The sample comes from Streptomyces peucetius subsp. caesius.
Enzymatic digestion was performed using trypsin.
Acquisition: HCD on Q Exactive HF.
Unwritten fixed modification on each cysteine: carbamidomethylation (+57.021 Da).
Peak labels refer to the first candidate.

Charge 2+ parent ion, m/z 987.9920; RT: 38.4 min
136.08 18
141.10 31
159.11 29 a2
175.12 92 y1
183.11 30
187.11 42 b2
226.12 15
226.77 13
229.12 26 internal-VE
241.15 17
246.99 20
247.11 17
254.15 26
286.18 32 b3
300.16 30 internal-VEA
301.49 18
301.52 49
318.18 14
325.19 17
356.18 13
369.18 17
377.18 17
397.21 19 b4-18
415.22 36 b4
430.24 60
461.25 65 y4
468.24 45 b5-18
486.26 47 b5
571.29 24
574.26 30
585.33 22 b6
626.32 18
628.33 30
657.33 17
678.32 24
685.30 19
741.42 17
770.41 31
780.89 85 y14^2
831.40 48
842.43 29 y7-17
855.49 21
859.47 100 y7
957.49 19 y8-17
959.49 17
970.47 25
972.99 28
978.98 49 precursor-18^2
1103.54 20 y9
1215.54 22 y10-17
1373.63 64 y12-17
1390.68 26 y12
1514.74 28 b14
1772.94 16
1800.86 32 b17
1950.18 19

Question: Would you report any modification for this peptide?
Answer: Negative.

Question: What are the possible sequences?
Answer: SVVEAVSAEEDLRESAQR
Chance of being right: 99%
Lower-ranked matches: none close